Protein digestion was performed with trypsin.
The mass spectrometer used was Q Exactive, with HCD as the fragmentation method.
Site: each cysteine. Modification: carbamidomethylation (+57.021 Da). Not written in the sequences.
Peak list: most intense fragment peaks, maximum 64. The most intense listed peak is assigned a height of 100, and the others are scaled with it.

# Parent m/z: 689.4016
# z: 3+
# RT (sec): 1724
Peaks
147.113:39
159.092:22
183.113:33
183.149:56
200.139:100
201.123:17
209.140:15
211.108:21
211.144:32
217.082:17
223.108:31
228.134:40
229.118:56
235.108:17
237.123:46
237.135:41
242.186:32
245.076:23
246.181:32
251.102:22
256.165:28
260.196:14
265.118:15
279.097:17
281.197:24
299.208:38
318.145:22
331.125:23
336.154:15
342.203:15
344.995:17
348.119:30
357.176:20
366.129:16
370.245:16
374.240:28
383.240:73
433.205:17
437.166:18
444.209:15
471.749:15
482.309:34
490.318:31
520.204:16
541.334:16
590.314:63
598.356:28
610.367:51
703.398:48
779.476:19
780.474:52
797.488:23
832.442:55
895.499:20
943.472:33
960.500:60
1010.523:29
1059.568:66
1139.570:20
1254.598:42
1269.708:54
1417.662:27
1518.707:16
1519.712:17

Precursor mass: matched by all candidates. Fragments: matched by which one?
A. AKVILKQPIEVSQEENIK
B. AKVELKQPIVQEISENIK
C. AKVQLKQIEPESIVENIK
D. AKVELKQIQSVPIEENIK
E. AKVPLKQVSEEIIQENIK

B = AKVELKQPIVQEISENIK. Number of matched b and y ions: 5 for A, 13 for B, 5 for C, 8 for D and 5 for E.

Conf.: secure, 99%
Marked peaks: {"y1": 147.11, "b2-NH3": 183.11, "int(PI-CO)": 183.15, "b2": 200.14, "int(IS)": 201.12, "int(VE-H2O)": 211.11, "int(PI)": 211.14, "int(SE)": 217.08, "int(VQ)": 228.13, "int(VE)": 229.12, "y2-H2O": 242.19, "y2": 260.20, "b3-H2O": 281.20, "b3": 299.21, "int(SEN)": 331.13, "int(VEL)": 342.20, "int(VQE)": 357.18, "int(LKQ)": 370.25, "y3": 374.24, "int(ISEN)": 444.21, "y8-H2O++": 471.75, "b5": 541.33, "y5": 590.31, "y6": 703.40, "b7-H2O": 779.48, "b7": 797.49, "y7": 832.44, "y8-NH3": 943.47, "y8": 960.50, "y9": 1059.57, "y11": 1269.71}